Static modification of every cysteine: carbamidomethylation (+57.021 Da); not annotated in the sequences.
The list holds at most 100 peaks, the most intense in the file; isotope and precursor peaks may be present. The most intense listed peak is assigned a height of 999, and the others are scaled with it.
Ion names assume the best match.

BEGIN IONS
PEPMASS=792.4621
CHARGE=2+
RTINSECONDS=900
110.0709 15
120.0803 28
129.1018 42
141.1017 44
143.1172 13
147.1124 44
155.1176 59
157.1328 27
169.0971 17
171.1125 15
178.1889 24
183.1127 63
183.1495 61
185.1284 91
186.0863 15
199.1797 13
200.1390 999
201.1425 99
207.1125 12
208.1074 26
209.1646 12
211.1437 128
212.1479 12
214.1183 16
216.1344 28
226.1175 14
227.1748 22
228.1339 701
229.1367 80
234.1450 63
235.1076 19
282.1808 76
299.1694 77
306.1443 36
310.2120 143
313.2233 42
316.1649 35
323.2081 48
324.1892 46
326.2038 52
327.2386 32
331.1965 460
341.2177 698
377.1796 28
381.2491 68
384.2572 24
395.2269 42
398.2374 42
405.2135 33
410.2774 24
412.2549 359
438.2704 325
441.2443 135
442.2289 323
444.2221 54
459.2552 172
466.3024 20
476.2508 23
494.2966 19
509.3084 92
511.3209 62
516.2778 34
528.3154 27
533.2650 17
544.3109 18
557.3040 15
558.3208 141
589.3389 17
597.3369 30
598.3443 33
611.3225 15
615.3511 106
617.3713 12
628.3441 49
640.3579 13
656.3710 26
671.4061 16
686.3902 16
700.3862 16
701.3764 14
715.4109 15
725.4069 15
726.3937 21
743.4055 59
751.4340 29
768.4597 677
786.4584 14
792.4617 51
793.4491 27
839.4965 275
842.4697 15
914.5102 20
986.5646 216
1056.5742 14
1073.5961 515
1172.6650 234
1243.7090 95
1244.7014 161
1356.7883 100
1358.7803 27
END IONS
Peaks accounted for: y1 (147.1124), y2 (234.1450), y3 (331.1965), y4 (459.2552), y5 (558.3208), y6 (671.4061), y7 (768.4597), y8 (839.4965), y9 (986.5646), y10 (1073.5961), y11 (1172.6650), y12 (1243.7090), y13 (1356.7883), b2 (228.1339), b3 (341.2177), b4 (412.2549), b5 (511.3209), y1-H2O (129.1018), y2-H2O (216.1344), y4-H2O (441.2443), y4-NH3 (442.2289), y7-NH3 (751.4340), y10-NH3 (1056.5742), b3-H2O (323.2081), b3-NH3 (324.1892), b4-NH3 (395.2269), b5-NH3 (494.2966), a2 (200.1390), a3 (313.2233), a4 (384.2572), parent^2 (792.4617), int. AP-CO (141.1017), int. AV-CO (143.1172), int. LA-CO (157.1328), int. AP (169.0971), int. AV (171.1125), int. PL-CO (183.1495), int. LA (185.1284), int. IL-CO (199.1797), int. SF-CO (207.1125), int. PL (211.1437), int. QP (226.1175), int. IL (227.1748), int. SF (235.1076), int. APL (282.1808), int. SFA (306.1443), int. PLV (310.2120), int. FAP (316.1649), int. APLV (381.2491), int. AVSF (405.2135), int. PLVQ (438.2704), imm. F (120.0803), a2+i (201.1425), int. PL+i (212.1479), b2+i (229.1367)
Candidate: NILAVSFAPLVQPSK (99%)
Mods: none
Calculated monoisotopic mass: 1582.9083 Da
Explained intensity: 84%
Cleavages seen: 13 of 14

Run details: Experimental condition: material: cells. enzyme=trypsin. Instrument of acquisition: Orbitrap Fusion Lumos.